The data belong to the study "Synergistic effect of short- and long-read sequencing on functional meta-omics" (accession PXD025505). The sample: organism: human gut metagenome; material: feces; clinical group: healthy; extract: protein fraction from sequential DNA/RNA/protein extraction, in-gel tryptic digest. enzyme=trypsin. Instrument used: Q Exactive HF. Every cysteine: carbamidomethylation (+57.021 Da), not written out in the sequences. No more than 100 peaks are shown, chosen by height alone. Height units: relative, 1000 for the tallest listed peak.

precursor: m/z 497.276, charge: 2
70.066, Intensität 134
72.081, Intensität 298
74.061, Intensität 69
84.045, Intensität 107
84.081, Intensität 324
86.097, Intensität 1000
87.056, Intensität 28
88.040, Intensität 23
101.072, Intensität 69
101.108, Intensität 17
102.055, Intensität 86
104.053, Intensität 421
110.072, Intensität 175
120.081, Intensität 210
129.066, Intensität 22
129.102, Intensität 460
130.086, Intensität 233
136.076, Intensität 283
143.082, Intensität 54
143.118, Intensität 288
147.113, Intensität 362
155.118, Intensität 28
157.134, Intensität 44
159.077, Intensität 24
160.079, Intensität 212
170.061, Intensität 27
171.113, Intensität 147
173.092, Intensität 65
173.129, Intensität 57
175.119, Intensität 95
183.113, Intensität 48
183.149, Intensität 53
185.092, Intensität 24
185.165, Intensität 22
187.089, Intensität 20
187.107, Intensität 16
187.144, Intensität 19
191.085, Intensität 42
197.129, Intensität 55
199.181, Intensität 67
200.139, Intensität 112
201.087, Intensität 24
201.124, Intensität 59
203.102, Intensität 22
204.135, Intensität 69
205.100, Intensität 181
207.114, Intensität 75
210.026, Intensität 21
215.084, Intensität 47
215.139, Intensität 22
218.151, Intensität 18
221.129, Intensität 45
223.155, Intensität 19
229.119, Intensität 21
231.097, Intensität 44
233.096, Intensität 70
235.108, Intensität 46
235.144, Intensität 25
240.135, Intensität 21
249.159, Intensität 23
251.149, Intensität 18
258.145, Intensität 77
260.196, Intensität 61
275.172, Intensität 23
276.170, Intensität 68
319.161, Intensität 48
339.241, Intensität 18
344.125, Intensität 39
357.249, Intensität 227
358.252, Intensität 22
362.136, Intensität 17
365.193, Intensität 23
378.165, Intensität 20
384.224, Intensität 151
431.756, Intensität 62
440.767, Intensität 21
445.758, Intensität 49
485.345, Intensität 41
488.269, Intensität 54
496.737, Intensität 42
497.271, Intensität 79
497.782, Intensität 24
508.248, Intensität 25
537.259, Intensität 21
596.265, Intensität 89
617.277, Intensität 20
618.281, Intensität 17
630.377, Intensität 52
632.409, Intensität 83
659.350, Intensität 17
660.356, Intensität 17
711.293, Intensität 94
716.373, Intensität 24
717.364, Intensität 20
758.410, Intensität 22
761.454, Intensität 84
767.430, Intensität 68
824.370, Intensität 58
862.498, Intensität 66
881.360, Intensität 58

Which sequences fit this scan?
1. MTEFKPIK, probability 99%

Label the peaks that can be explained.
ion	m/z
y1	147.113
y2	260.196
y3	357.249
y4	485.345
y5	632.409
y6	761.454
y7	862.498
y7++	431.756
b2	233.096
b3	362.136
y1-H2O	129.102
y1-NH3	130.086
y3-H2O	339.241
b2-H2O	215.084
b3-H2O	344.125
a2	205.100
prec-H2O++	488.269
prec++	497.271
int. TEF	378.165
P immonium	70.066
T immonium	74.061
E-H2O immonium	84.045
K-NH3 immonium	84.081
L/I immonium	86.097
K immonium	101.108
E immonium	102.055
M immonium	104.053
F immonium	120.081
y3 isotope	358.252

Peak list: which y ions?
y1, y2, y3, y4, y5, y6 and y7.